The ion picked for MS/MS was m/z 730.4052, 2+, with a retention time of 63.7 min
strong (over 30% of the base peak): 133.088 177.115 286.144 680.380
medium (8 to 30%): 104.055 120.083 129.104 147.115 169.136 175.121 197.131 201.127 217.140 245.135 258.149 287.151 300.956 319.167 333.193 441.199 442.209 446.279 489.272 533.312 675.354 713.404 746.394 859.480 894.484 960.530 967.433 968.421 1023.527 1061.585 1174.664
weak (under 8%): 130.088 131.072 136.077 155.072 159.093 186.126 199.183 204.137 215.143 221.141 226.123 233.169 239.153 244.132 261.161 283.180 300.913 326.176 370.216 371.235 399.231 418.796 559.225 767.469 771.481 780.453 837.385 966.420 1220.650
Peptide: N[Deamidated]GLLTTLAWGIDGK (prob. 98%)
Modified residues: deamidation on N1 | Mass error: +16.4 ppm | Bonds covered: 10 of 13 | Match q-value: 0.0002 | Protein's organism: Brochothrix thermosphacta | Precursor neutral mass: 1458.796 Da
Assignments: y1-H2O = 129.104; y1-NH3 = 130.088; y1 = 147.115; immonium W = 159.093; y2-H2O = 186.126; y2 = 204.137; a3 = 258.149; b3 = 286.144; y3 = 319.167; a4 = 371.235; b4 = 399.231; y5 = 489.272; y6 = 675.354; y7 = 746.394; y8 = 859.480; y9 = 960.530; y10 = 1061.585; y11 = 1174.664

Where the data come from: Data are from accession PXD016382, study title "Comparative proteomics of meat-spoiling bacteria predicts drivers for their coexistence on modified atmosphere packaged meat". Sample conditions: material: bacterial cells; medium: meat simulation medium; time: exponential growth phase. Enzymatic digestion was performed using trypsin. Instrument: Q Exactive HF-X; fragmentation: HCD.